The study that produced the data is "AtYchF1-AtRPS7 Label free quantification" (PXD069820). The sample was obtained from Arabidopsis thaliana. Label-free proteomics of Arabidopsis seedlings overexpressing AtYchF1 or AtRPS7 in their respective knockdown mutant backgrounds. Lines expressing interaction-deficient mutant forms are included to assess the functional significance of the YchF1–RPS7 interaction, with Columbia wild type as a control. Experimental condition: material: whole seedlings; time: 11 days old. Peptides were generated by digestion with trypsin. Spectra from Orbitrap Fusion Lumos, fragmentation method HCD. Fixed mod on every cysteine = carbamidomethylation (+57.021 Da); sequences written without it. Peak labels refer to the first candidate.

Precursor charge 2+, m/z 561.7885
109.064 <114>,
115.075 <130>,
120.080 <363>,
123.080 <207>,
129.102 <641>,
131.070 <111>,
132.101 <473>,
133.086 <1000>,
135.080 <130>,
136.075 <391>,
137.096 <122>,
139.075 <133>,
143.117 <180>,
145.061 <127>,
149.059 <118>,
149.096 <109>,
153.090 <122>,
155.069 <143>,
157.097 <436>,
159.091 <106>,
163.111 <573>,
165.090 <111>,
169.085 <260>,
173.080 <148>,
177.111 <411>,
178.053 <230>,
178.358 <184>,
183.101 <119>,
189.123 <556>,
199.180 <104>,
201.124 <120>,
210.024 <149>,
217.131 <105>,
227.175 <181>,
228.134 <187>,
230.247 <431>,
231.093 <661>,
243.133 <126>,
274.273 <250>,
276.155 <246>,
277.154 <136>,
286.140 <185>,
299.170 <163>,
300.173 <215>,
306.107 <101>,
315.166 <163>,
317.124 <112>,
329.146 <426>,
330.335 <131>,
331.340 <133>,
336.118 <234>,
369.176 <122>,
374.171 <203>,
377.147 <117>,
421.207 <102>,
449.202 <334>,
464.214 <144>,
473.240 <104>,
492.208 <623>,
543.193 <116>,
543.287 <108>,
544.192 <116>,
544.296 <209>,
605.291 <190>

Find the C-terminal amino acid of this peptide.
L/I (leucine or isoleucine).

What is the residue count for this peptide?
Residue count: 10.

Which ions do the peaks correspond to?
129.102 a1; 492.208 b4; 189.123 y2; 132.101 y1; 157.097 b1; 329.146 b3; 136.075 Imm-Y; 449.202 internal GDYL; 276.155 y3; 336.118 internal GDY; 605.291 b5; 464.214 a4

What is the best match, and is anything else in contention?
[Carbamyl]-LGDYLIESGL (90%)

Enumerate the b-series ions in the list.
b1, b3, b4 and b5.

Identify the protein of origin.
Profilin-2 (PRF2, Q42418), residues 122 to 131.